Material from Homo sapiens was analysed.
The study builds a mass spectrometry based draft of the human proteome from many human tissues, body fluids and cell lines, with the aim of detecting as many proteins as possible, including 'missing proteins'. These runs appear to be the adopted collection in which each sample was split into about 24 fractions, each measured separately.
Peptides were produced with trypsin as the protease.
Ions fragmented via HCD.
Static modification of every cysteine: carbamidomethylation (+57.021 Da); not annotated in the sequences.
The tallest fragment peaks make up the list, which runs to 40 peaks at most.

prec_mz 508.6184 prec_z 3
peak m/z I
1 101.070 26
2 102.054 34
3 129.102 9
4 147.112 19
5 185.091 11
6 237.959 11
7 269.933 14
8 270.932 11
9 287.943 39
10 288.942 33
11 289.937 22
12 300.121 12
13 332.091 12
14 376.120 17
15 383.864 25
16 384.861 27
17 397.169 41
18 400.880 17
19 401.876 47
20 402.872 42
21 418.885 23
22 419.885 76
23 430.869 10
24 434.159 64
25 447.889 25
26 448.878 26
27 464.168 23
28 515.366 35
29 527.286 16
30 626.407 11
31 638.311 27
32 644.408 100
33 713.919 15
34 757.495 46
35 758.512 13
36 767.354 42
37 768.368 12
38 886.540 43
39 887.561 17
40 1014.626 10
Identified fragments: 147.112 is y1 +K; 515.366 is y4 +LRV; 644.408 is y5 +E; 757.495 is y6 +I; 886.540 is y7 +E; 397.169 is b4; 638.311 is b6 +IQ; 767.354 is b7 +E; 129.102 is y1-H2O; 626.407 is y5-H2O; 300.121 is int(PSD); 101.070 is imm(Q); 102.054 is imm(E)
Call: PPSDIQEIELRVK
Assignment confidence: secure, 99%
Alternative assignments: n/a
Modifications: none; Chemical formula: C67H114N18O22; Theoretical neutral mass: 1522.8355 Da; Bond coverage: 6 of 12; Protein's organism: Homo sapiens; Residues the ladder does not order: P1-D4, I5-Q6, L10-V12